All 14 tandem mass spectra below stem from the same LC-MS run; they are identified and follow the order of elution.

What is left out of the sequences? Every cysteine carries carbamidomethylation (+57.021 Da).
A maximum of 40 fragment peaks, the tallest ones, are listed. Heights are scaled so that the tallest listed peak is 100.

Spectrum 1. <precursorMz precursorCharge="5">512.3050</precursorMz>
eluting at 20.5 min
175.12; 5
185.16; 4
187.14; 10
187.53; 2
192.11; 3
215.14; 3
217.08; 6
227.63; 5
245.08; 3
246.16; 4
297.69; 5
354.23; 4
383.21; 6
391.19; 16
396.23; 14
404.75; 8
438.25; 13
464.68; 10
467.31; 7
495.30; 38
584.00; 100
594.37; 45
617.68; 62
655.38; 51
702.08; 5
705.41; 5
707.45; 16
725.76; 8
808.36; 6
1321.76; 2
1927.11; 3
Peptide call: RPAAVVITPSRPVNPPRPVVAHAR (90%)
Assignments: 584.00 [y(16)(3+)], 617.68 [y(17)(3+)], 655.38 [y(18)(3+)], 594.37 [b(6)], 495.30 [b(5)], 707.45 [b(7)], 396.23 [b(4)], 438.25 [y(12)(3+)], 187.14 [internal IT-28], 404.75 [b(8)(2+)], 725.76 [b(21)(3+)], 467.31 [a(5)], 383.21 [y(3)], 705.41 [y(13)(2+)], 175.12 [y(1)], 702.08 [b(20)(3+)], 297.69 [b(6)(2+)], 227.63 [y(4)(2+)], 246.16 [y(2)], 354.23 [b(7)(2+)], 215.14 [internal IT], 192.11 [y(3)(2+)]

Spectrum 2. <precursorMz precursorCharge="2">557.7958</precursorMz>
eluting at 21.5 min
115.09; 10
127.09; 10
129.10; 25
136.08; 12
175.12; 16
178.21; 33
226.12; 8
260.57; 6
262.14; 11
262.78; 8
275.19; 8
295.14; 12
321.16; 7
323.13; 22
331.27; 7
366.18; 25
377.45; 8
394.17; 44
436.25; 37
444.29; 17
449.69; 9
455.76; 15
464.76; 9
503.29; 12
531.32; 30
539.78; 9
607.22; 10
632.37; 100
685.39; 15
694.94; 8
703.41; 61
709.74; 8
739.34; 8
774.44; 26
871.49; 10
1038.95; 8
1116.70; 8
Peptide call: EGGPAATSGVLR (99%)
Assignments: 632.37 [y(6)], 703.41 [y(7)], 394.17 [b(5)-18], 436.25 [y(9)(2+)], 531.32 [y(5)], 774.44 [y(8)], 323.13 [b(4)-18], 444.29 [y(4)], 175.12 [y(1)], 685.39 [y(7)-18], 455.76 [y(10)-18(2+)], 871.49 [y(9)], 464.76 [y(10)(2+)], 226.12 [internal GPA]

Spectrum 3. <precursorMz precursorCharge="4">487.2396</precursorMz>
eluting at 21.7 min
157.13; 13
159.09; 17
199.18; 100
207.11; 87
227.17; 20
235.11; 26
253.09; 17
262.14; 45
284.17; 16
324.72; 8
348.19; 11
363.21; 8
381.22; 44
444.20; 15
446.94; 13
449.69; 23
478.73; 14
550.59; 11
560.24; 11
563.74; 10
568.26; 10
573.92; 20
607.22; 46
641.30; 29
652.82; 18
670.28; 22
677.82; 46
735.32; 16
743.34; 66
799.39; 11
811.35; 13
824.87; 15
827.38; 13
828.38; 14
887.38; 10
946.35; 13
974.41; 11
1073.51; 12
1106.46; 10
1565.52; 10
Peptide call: LLAYMGSHGYTHAYPHK (90%)
Assignments: 199.18 [a(2)], 743.34 [y(13)(2+)], 677.82 [y(12)(2+)], 381.22 [y(3)], 573.92 [y(15)(3+)], 227.17 [b(2)], 284.17 [y(2)], 824.87 [y(14)(2+)], 1073.51 [y(9)], 348.19 [internal LAY], 363.21 [y(3)-18]

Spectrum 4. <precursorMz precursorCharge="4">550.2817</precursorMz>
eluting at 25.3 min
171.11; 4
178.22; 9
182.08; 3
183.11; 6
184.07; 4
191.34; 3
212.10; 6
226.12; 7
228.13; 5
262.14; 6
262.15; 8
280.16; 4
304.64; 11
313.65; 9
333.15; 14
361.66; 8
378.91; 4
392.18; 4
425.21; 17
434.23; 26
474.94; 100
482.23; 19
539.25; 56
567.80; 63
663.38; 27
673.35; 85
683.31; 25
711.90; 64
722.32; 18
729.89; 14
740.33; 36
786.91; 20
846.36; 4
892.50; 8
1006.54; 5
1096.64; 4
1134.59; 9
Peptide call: LGDRLSIHNQPNLGGSGGYSR (99%)
Assignments: 673.35 [b(12)(2+)], 567.80 [b(10)(2+)], 539.25 [y(5)], 740.33 [y(8)], 683.31 [y(7)], 786.91 [b(15)(2+)], 482.23 [y(4)], 722.32 [y(8)-18], 425.21 [y(3)], 333.15 [y(7)-18(2+)], 729.89 [b(13)(2+)], 304.64 [y(6)-18(2+)], 313.65 [y(6)(2+)], 1134.59 [b(10)], 361.66 [y(8)-18(2+)], 892.50 [b(8)], 262.15 [y(2)], 226.12 [internal QP], 212.10 [internal PN], 228.13 [internal NL], 1006.54 [b(9)], 171.11 [b(2)]

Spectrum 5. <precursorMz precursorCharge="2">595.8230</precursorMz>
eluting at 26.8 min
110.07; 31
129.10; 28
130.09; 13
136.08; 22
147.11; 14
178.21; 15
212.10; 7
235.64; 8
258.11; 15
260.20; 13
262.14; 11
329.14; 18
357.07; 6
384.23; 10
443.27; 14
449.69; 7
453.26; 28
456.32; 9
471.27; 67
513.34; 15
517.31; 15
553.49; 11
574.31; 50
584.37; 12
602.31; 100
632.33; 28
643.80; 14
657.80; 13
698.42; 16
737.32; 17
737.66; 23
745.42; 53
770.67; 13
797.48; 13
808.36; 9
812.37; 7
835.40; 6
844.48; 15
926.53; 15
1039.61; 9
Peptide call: STSAVLDTAAVR (90%)
Assignments: 745.42 [y(7)], 632.33 [y(6)], 329.14 [b(4)-18], 517.31 [y(5)], 258.11 [b(3)-18], 844.48 [y(8)]

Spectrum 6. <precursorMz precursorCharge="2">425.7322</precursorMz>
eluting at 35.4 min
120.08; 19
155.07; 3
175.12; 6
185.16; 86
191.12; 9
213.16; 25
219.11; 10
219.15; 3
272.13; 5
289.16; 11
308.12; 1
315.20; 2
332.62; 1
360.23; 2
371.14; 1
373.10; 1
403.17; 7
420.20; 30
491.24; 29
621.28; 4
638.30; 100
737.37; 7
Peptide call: LVFAMGGR (99%)
Assignments: 638.30 [y(6)], 185.16 [a(2)], 420.20 [y(4)], 491.24 [y(5)], 213.16 [b(2)], 120.08 [imm. F], 289.16 [y(3)], 219.11 [internal FA], 191.12 [internal FA-28], 737.37 [y(7)], 403.17 [y(4)-17], 175.12 [y(1)], 272.13 [y(3)-17], 621.28 [y(6)-17], 360.23 [b(3)]

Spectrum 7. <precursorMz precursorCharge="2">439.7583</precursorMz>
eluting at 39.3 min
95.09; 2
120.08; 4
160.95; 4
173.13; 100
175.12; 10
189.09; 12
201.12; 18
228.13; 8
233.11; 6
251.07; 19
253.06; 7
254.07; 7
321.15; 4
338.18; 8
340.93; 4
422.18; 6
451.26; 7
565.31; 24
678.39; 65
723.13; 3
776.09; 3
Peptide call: SILNLYR (99%)
Assignments: 173.13 [a(2)], 678.39 [y(5)], 565.31 [y(4)], 201.12 [b(2)], 175.12 [y(1)], 338.18 [y(2)], 228.13 [internal LN], 451.26 [y(3)], 321.15 [y(2)-17]

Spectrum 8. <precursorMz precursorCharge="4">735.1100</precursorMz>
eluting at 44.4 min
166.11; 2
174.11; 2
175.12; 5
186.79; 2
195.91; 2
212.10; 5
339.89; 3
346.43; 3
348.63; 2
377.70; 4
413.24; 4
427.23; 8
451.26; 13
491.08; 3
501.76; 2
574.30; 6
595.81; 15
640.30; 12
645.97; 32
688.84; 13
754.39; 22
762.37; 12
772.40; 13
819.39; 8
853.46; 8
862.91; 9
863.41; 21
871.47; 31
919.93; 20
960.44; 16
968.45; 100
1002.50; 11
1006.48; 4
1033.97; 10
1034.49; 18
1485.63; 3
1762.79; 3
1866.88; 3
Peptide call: KICATPTVMPNSNFADRPWANDYLR (99%)
Assignments: 968.45 [y(16)(2+)], 645.97 [y(16)(3+)], 871.47 [b(8)], 754.39 [b(7)-18], 919.93 [y(15)(2+)], 595.81 [y(9)(2+)], 451.26 [y(3)], 688.84 [y(11)(2+)], 772.40 [b(7)], 762.37 [y(12)(2+)], 1002.50 [b(9)], 1033.97 [y(17)(2+)], 862.91 [y(14)(2+)], 819.39 [y(13)(2+)], 853.46 [b(8)-18], 427.23 [b(8)-18(2+)], 574.30 [b(5)], 212.10 [internal PN], 175.12 [y(1)], 377.70 [b(7)-18(2+)]

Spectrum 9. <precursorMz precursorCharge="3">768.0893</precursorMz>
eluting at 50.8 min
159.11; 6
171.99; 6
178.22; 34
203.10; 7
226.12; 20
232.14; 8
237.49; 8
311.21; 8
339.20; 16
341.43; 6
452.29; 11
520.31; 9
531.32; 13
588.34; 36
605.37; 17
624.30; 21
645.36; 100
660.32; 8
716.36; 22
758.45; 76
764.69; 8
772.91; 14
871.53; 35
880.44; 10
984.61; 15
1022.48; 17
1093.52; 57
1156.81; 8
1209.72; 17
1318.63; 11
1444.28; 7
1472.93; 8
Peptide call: GESLVHDGAGVAPGALLIGGTVVGR (90%)
Assignments: 645.36 [y(7)], 758.45 [y(8)], 1093.52 [b(12)], 588.34 [y(6)], 871.53 [y(9)], 716.36 [b(16)(2+)], 624.30 [b(14)(2+)], 226.12 [internal APG], 605.37 [y(13)(2+)], 1022.48 [b(11)], 1209.72 [y(13)], 339.20 [internal PGAL], 984.61 [y(10)], 772.91 [b(17)(2+)], 531.32 [y(5)], 452.29 [internal PGALL], 1318.63 [b(15)], 232.14 [y(2)]

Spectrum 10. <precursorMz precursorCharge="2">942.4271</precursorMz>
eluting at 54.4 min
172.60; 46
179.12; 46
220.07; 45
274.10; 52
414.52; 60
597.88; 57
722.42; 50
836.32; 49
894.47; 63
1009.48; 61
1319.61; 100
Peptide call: TGDYGAFYDGDLYITGR (90%)
Assignments: 1319.61 [y(11)], 894.47 [y(8)], 1009.48 [y(9)], 274.10 [b(3)], 722.42 [y(6)]

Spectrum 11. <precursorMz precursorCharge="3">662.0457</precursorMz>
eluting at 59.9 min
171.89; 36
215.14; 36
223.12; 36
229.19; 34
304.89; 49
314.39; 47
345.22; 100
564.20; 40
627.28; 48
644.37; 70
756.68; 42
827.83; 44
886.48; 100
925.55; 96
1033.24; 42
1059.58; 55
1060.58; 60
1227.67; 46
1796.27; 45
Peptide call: VLSVEREVFPALLADGLR (90%)
Assignments: 345.22 [y(3)], 886.48 [y(16)(2+)], 925.55 [y(9)], 644.37 [y(6)], 1060.58 [b(9) 13C], 1059.58 [b(9)], 1227.67 [b(11)]

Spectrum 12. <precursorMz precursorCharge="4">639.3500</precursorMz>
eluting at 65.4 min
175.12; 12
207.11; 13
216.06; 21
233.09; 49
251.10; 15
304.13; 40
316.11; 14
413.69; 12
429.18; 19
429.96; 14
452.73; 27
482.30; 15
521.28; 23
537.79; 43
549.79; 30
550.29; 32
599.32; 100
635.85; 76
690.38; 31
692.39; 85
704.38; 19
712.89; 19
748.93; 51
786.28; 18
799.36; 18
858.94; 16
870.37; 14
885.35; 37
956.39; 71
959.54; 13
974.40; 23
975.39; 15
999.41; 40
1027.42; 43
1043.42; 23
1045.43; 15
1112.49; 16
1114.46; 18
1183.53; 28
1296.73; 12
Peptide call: TAPASLIALYEQVVGPYPAPANRR (90%)
Assignments: 599.32 [y(11)(2+)], 550.29 [y(10)(2+) 13C], 549.79 [y(10)(2+)], 521.28 [y(9)(2+)], 712.89 [y(13)(2+)], 704.38 [y(13)-17(2+)], 858.94 [y(15)(2+)], 175.12 [y(1)]
Looks chimeric with: RAYRIEDGIPVLLVDEAVAIEDDAEHQR (5+, m/z 639.33): 870.37 [y(7)], 999.41 [y(8)], 1112.49 [y(9)], 1183.53 [y(10)]

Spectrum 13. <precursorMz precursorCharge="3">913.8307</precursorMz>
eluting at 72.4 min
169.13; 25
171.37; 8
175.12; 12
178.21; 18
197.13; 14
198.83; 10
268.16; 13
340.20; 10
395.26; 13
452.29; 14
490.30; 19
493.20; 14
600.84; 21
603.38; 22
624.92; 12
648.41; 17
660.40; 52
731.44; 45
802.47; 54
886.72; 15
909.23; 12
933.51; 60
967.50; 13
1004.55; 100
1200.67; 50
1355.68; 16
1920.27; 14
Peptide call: LAPLGPVYQAGTLSGNPVAMAAGLTTLR (90%)
Assignments: 1004.55 [y(10)], 933.51 [y(9)], 802.47 [y(8)], 660.40 [y(6)], 1200.67 [y(12)], 731.44 [y(7)], 169.13 [internal PV-28], 603.38 [y(5)], 600.84 [y(12)(2+)], 490.30 [y(4)], 648.41 [b(7)], 197.13 [internal PV], 452.29 [b(5)], 395.26 [b(4)], 268.16 [internal PLG], 175.12 [y(1)]

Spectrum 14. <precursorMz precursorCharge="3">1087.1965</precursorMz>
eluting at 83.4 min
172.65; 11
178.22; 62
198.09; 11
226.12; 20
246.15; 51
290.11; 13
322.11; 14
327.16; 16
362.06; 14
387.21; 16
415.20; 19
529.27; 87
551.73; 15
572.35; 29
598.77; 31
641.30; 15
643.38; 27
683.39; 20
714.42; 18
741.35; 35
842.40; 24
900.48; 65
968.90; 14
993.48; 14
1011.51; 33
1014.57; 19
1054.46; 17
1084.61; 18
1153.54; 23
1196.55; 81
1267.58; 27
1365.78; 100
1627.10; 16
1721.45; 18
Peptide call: SGLYEFEDLVGAVDAVDLVAPQETPDPADAR (90%)
Assignments: 529.27 [y(5)], 1196.55 [y(11)], 246.15 [y(2)], 741.35 [y(7)], 598.77 [y(11)(2+)], 1267.58 [y(12)], 842.40 [y(8)], 1153.54 [b(10)], 1054.46 [b(9)]

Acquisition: organism=Mycolicibacterium smegmatis. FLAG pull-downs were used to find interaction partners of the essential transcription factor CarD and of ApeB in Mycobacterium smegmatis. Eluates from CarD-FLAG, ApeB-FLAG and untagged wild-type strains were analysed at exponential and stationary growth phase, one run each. Recorded for this sample: material: cells; genotype: ApeB-FLAG; treatment: anhydrotetracycline induction; dose: 10 ng/mL anhydrotetracycline; time: stationary phase (24 h); medium: Middlebrook 7H9 with 0.2% glycerol and 0.05% Tween 80; extract: anti-FLAG immunoprecipitation eluate. The peptides come from proteins digested with trypsin. MS instrument: Orbitrap Fusion Lumos | fragmentation: HCD.